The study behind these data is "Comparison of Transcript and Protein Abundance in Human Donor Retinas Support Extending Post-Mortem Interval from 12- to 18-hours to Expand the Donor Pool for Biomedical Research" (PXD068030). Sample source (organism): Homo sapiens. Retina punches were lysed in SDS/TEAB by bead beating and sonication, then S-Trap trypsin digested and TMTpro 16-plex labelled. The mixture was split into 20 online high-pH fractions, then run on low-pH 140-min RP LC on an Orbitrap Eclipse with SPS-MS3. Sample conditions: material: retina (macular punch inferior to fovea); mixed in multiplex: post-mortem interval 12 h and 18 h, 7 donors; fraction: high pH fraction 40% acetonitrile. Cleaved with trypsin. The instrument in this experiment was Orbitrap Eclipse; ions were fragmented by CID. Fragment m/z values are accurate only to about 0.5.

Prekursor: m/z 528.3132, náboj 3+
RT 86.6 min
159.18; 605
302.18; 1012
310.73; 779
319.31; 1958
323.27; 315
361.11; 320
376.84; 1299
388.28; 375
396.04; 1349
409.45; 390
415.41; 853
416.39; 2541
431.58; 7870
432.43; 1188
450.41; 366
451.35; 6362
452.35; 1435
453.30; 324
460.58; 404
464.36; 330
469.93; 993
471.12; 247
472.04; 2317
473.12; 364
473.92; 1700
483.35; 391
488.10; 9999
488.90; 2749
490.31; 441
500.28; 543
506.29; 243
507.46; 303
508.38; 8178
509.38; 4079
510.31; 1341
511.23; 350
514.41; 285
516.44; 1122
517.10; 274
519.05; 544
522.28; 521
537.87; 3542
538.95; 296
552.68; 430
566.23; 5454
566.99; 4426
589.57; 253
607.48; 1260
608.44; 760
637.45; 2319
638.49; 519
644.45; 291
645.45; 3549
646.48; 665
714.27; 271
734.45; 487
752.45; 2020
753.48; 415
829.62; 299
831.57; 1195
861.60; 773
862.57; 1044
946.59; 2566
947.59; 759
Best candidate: (tmtpro)-LNIWDWK(tmtpro), probability 90%
Mods: a TMTpro tag on the N-terminus and a TMTpro tag on K7; Chemical formula: C64[13C]14H117N13[15N]4O17; Protein: Pre-mRNA-processing factor 17 (CDC40, O60508); Protein's organism: Homo sapiens; Neutral mass: 1581.918 Da
Matched peaks: 451.35 is y1, 637.45 is y2, 319.31 is y2^2, 752.45 is y3, 376.84 is y3^2, 469.93 is y4^2, 645.45 is b3, 831.57 is b4, 416.39 is b4^2, 946.59 is b5, 473.92 is b5^2, 734.45 is y3-H2O, 514.41 is b2-H2O, 159.18 is W immonium, 452.35 is y1 M+1, 638.49 is y2 M+1, 646.48 is b3 M+1, 753.48 is y3 M+1, 947.59 is b5 M+1